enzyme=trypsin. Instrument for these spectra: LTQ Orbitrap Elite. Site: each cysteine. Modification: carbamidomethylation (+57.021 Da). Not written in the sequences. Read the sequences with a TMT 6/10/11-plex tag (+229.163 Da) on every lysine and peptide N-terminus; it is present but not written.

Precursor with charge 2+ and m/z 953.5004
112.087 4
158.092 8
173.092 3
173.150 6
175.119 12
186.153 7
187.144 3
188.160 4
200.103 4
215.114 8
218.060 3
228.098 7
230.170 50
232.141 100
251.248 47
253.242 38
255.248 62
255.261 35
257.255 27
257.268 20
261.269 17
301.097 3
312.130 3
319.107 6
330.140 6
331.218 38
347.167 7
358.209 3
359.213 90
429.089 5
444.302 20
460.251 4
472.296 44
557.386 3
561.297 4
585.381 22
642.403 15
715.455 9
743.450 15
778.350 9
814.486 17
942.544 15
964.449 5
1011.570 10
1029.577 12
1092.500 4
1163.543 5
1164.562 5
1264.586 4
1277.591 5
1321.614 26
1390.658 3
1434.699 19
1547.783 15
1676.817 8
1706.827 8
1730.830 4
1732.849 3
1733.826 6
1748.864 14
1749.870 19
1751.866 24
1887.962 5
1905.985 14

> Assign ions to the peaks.
175.119 → y1 +R
232.141 → y2 +G
347.167 → y3 +D
460.251 → y4 +I
561.297 → y5 +T
778.350 → y7 +GC
964.449 → y9 +SV
1092.500 → y10 +Q
1163.543 → y11 +A
1264.586 → y12 +T
1321.614 → y13 +G
1434.699 → y14 +L
1547.783 → y15 +I
359.213 → b1 +E
472.296 → b2 +I
585.381 → b3 +L
642.403 → b4 +G
743.450 → b5 +T
814.486 → b6 +A
942.544 → b7 +Q
1029.577 → b8 +S
158.092 → y1-NH3
215.114 → y2-NH3
330.140 → y3-NH3
1011.570 → b8-H2O
331.218 → a1
444.302 → a2
557.386 → a3
715.455 → a5
1905.985 → p
173.092 → internal TA
200.103 → internal AQ
218.060 → internal GC
301.097 → internal GCT-H2O
319.107 → internal GCT
112.087 → R-NH3 immonium
230.170 → tag ion

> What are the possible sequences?
#1 EILGTAQSVGCTIDGR, probability 99%

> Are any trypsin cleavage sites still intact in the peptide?
None present.

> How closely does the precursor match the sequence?
Compared with the calculated m/z (953.4987), the error amounts to +1.8 ppm.

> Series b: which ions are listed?
b1, b2, b3, b4, b5, b6, b7 and b8.